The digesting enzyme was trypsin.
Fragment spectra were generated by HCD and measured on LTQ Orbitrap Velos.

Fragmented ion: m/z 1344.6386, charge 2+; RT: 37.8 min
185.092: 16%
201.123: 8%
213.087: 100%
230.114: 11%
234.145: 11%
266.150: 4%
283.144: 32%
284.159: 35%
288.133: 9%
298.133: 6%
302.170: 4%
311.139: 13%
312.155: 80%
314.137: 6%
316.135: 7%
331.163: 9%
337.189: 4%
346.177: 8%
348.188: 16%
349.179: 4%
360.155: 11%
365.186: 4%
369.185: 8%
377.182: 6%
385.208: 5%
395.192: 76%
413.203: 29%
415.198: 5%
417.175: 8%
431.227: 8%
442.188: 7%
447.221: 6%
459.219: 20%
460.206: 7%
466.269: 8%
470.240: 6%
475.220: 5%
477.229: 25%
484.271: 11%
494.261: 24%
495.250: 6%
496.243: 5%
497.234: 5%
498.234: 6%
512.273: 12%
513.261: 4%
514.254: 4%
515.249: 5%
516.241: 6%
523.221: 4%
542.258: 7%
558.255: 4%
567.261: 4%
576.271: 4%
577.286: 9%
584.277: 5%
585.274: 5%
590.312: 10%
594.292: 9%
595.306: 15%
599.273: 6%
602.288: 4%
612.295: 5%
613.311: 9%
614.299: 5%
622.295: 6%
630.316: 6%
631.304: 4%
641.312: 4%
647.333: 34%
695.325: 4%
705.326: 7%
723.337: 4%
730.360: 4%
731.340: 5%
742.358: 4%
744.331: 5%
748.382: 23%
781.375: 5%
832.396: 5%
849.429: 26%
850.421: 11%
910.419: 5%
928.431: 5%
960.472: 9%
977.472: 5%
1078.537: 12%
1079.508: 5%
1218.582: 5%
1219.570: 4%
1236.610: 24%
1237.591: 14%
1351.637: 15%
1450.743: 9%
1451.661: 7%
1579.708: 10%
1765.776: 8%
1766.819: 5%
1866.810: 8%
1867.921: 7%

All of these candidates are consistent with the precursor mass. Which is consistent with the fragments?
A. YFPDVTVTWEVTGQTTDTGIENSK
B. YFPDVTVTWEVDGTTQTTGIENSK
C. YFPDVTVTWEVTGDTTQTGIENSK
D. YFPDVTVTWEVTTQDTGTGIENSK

B, YFPDVTVTWEVDGTTQTTGIENSK. For the b and y ions, the match counts are 11 for A, 15 for B, 13 for C and 11 for D.

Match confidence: near certain
Assignments: y2 234.145, a2 283.144, int. TVT-H2O 284.159, int. TVT 302.170, b2 311.139, int. PDV 312.155, y3-NH3 331.163, y3 348.188, int. FPD 360.155, int. PDVT 413.203, int. WEV 415.198, int. TWE 417.175, y4-H2O 459.219, y4-NH3 460.206, y4 477.229, int. PDVTV 512.273, int. VTWE 516.241, b4 523.221, y5 590.312, a5 594.292, b5 622.295, y6-NH3 630.316, y6 647.333, b6-H2O 705.326, b6 723.337, y7-H2O 730.360, y7 748.382, y15-H2O^2+ 781.375, y8-NH3 832.396, y8 849.429, y9-NH3 960.472, y9 977.472, y10 1078.537, y12-H2O 1218.582, y12-NH3 1219.570, y12 1236.610, y13 1351.637